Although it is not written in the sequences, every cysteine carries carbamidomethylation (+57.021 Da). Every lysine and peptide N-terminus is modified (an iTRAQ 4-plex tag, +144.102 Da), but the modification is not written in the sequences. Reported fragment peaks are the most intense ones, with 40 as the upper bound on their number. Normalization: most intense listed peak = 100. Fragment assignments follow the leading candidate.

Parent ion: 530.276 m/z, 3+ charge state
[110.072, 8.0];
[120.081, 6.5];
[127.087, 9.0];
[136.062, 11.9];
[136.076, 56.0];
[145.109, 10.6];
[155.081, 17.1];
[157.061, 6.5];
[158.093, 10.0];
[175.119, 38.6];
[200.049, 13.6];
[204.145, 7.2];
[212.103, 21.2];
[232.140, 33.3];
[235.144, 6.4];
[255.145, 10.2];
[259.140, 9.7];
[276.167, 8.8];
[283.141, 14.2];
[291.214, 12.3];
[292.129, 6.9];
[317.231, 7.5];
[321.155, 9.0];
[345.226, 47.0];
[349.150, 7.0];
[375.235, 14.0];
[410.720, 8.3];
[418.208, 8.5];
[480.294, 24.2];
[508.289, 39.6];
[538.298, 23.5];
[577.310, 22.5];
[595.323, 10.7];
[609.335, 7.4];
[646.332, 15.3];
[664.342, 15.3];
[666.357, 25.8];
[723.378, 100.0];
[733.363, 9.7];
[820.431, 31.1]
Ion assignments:
- 175.119: y1
- 276.167: y2
- 375.235: y3
- 538.298: y4
- 609.335: y5
- 666.357: y6
- 723.378: y7
- 820.431: y8
- 410.720: y8++
- 232.140: b1
- 345.226: b2
- 508.289: b3
- 595.323: b4
- 158.093: y1-NH3
- 259.140: y2-NH3
- 577.310: b4-H2O
- 664.342: b5-H2O
- 204.145: a1
- 317.231: a2
- 480.294: a3
- 127.087: int(PG-CO)
- 155.081: int(PG)
- 212.103: int(PGG)
- 283.141: int(PGGA)
- 292.129: int(GAY)
- 349.150: int(GGAY)
- 136.076: imm Y
- 145.109: cleaved tag
Shortlist:
- SLYSSSPGGAYVTR - high
Modified residues: only the fixed ones | Elemental formula: C67[13C]3H109N18[15N]O23 | Monoisotopic mass: 1587.8015 Da | Share of listed intensity explained: 84% | Bonds covered: 12 of 13 | Protein: Vimentin (Vim, P20152) | Species: Mus musculus | Measured neutral mass: 1587.806 Da | Residues the ladder does not order: none

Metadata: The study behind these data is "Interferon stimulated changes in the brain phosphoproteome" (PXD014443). Derived from Mus musculus. Urea/thiourea lysis, reduction/alkylation, trypsin digestion, 4-plex iTRAQ labelling, phosphopeptide enrichment into single, multi and non-phosphorylated pools, offline HILIC fractionation (10 fractions), DDA on Q Exactive Plus. Recorded for this sample: material: primary astrocytes; extract: singly phosphorylated peptides; fraction: 2. Digestion of the proteins employed trypsin.